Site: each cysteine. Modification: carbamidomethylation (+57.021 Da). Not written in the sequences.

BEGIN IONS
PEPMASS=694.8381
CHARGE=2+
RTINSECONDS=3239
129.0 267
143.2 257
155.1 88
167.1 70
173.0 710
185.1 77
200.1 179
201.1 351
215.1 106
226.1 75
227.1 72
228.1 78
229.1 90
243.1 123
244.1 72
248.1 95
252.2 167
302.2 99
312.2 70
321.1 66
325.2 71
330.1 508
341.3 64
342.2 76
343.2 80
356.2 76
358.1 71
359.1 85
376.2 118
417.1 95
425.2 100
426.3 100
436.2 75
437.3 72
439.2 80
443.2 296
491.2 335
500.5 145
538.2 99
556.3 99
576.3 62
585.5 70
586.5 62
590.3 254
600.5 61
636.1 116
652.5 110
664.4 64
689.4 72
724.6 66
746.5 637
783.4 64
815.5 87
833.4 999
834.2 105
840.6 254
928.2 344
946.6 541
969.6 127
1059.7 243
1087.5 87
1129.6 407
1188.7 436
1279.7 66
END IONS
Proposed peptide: VCCEGMLIQLR(+10.01)
Certainty: 90%
Competing matches: n/a
Modifications: a heavy SILAC label on R11
Chemical formula: C50[13C]6H99N13[15N]4O17S3
Calculated monoisotopic mass: 1387.6650 Da
Precursor mass error: -2.4 ppm
Matched intensity: 11%
Cleavages seen: 6 of 10
Protein match: PAT complex subunit CCDC47 (CCDC47, Q96A33)
Location: 213-223
Protein's organism: Homo sapiens
Neutral mass: 1387.662 Da
Matched peaks:
| m/z | ion |
|---|---|
| 1129.6 | y9 |
| 840.6 | y7 |
| 969.6 | y8 |
| 652.5 | y5 |
| 556.3 | y9-18^2 |
| 185.1 | y1 |
| 167.1 | y1-18 |
| 783.4 | y6 |

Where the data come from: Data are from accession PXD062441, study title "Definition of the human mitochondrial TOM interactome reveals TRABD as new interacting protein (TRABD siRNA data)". Taxon: Homo sapiens. Experimental condition: strain: HEK293 Flp-In T-REx; material: whole cell lysate; medium: SILAC DMEM high glucose with 10% dialyzed FBS; time: 72 h after siRNA transfection; silac mix: TRABD siRNA versus non-targeting siRNA. Peptides were generated by digestion with trypsin. MS instrument: Orbitrap Ascend | fragmentation: HCD. Fragment masses are of low resolution, good to about 0.5 m/z.